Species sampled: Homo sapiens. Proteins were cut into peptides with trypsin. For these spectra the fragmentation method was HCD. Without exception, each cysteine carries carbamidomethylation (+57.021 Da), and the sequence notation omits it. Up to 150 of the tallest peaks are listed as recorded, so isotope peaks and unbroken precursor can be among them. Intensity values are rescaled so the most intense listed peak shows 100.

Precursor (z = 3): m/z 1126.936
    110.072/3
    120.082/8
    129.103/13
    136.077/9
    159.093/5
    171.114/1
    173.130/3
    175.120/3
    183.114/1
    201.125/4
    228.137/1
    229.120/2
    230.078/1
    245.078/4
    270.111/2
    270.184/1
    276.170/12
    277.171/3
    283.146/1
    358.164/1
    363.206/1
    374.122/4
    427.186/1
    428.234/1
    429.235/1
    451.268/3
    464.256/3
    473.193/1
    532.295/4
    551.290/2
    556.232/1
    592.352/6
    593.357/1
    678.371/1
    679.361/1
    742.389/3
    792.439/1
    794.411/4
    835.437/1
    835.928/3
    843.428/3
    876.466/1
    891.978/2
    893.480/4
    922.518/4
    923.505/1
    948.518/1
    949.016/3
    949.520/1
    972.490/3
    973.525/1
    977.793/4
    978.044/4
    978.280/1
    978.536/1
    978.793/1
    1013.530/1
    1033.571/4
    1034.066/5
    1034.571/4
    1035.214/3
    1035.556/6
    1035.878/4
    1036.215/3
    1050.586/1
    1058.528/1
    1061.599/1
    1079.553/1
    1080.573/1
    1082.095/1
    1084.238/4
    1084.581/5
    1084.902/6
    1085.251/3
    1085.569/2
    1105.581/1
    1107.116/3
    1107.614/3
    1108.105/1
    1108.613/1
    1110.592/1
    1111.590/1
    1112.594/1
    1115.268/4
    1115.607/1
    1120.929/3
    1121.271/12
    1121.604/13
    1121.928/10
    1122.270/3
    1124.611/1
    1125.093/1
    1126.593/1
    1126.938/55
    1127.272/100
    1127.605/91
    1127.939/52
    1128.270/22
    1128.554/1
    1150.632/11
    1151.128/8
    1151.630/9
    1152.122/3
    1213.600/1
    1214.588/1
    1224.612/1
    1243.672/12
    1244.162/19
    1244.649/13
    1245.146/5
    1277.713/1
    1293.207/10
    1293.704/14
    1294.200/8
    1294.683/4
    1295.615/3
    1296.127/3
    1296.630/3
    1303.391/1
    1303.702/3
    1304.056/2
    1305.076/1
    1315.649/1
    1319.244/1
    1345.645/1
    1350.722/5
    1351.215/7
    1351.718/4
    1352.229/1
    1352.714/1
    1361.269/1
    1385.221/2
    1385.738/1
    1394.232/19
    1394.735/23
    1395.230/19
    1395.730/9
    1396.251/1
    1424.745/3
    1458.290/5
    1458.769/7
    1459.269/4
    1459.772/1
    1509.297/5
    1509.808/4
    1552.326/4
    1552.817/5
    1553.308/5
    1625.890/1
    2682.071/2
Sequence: KFSTKSDVWSFGILLWEIYSFGRVPYPR
Reliability: very high, 99%
Other possibilities: none
Mods: none
Chemical formula: C164H236N38O40
Monoisotopic mass: 3377.7601 Da
Matched intensity: 70%
Measured neutral mass: 3377.786 Da
Ions assigned:
120.08  imm F
136.08  imm Y
159.09  imm W
171.11  internal GI
175.12  y1
276.17  b2
277.17  b2 M+1
363.21  b3
464.26  b4
532.30  y4
592.35  b5
593.36  b5 M+1
742.39  b13++
794.41  b7
835.44  y13++
876.47  b8-NH3
891.98  y14++
893.48  b8
948.52  b16++
1033.57  y17++
1034.07  y17++ M+1
1034.57  y17++ M+2
1035.21  y26+++
1035.56  y26+++ M+1
1079.55  b9
1084.24  y27+++
1084.58  y27+++ M+1
1107.12  y18++
1107.61  y18++ M+1
1120.93  precursor-H2O+++
1121.27  precursor-NH3+++
1121.60  precursor-NH3+++ M+1
1126.94  precursor+++
1127.27  precursor+++ M+1
1127.61  precursor+++ M+2
1127.94  precursor+++ M+3
1150.63  y19++
1151.13  y19++ M+1
1151.63  y19++ M+2
1152.12  y19++ M+3
1224.61  y10-NH3
1243.67  y20++
1293.21  y21++
1293.70  y21++ M+1
1294.20  y21++ M+2
1350.72  y22++
1351.22  y22++ M+1
1351.72  y22++ M+2
1352.23  y22++ M+3
1385.22  y23-H2O++
1394.23  y23++
1394.74  y23++ M+1
1395.23  y23++ M+2
1395.73  y23++ M+3
1458.29  y24++
1552.33  y26++
1552.82  y26++ M+1
1553.31  y26++ M+2